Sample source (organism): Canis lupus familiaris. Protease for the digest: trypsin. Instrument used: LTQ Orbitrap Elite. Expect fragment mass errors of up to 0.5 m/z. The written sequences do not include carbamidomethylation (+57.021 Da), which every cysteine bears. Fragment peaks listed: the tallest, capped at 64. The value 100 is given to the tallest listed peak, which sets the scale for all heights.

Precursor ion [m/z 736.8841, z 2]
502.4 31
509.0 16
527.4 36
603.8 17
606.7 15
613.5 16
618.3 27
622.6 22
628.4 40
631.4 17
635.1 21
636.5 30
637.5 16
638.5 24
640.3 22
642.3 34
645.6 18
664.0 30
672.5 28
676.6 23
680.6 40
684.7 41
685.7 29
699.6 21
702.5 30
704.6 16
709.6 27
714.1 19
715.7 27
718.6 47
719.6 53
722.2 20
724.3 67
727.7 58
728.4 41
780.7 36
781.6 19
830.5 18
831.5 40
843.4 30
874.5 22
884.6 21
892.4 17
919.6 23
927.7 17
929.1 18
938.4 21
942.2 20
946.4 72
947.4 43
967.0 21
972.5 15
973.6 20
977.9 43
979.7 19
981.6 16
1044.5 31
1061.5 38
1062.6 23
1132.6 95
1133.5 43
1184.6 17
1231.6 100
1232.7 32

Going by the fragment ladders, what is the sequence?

The precursor at m/z 736.8841 with charge 2+ has a neutral mass of 1471.754 Da.

y series (read from the C-terminus; start 19.018, water plus a proton):
y? 502.4: +483.4 = an unassigned stretch
y? 631.4: +129.0 = E
y? 702.5: +71.1 = A
y? 831.5: +129.0 = E
y? 946.4: +114.9 = D
y? 1061.5: +115.1 = D
y? 1132.6: +71.1 = A
y? 1231.6: +99.0 = V
Spacing between the final y ion and MH+: 241.2 = maybe K/Q + L/I; order not shown

b series, read from the N-terminus, starting from a proton (1.007):
b? 527.4: +526.4 = an unassigned stretch
b? 642.3: +114.9 = D
b? 1184.6: +542.3 = an unassigned stretch
MH+ less water exceeds the last b ion by 270.2, corresponding to maybe N + R; order not shown

Across the two ladders, b 1184.6 to the complement of y 502.4: 213.2 = maybe G + R, or N + V; order not shown

Combined: [241.2 Da]VADDEAE[213.2 Da][270.2 Da]. These steps give only the mass of each gap.

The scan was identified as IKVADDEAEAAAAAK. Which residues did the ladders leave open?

IK weighs 241.179, for the gap of 241.2.
AAA weighs 213.111, for the gap of 213.2.
AAK weighs 270.169, for the gap of 270.2.
Peptide mass: 1471.752 Da (calculated).

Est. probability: 0.99
Peaks accounted for:
  502.4 y6
  631.4 y7
  702.5 y8
  831.5 y9
  946.4 y10
  1061.5 y11
  1132.6 y12
  1231.6 y13
  680.6 y14^2+
  527.4 b5
  642.3 b6
  1184.6 b12
  727.7 p-H2O^2+
  947.4 y10 isotope
  1062.6 y11 isotope
  1133.5 y12 isotope
  1232.7 y13 isotope